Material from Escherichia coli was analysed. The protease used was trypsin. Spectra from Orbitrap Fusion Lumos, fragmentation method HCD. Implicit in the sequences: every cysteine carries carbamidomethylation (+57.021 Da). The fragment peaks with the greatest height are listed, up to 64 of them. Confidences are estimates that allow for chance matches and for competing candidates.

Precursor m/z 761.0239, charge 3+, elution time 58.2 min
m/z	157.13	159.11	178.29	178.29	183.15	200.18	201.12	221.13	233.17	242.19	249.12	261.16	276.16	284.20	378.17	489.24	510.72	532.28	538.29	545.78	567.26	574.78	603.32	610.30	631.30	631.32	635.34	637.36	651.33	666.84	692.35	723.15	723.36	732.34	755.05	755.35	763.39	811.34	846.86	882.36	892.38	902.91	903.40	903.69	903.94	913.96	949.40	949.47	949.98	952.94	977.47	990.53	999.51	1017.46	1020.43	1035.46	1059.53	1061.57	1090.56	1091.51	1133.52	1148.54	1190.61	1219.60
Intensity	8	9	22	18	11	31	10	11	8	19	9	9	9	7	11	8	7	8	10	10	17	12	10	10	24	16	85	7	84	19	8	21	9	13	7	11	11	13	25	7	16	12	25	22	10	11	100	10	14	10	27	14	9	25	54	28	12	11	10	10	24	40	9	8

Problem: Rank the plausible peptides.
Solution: LFEAAAQCSGILAGCTPEEEK
Match confidence: confident, 99%

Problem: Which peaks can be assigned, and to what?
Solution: y8 = 949.40 | y9 = 1020.43 | b11 = 1148.54 | b10 = 1035.46 | b10-H2O = 1017.46 | y5 = 631.30 | y10 = 1133.52 | y10++ = 567.26 | y7 = 892.38 | y6 = 732.34 | precursor-NH3+++ = 755.35 | b6 = 603.32 | y2 = 276.16 | b2 = 261.16 | a2 = 233.17 | b5 = 532.28 | y9++ = 510.72 | int. GIL = 284.20

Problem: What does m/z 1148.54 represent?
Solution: At m/z 1148.54 the ion is b11, which denotes the first 11 residues (LFEAAAQCSGI), charge 1+.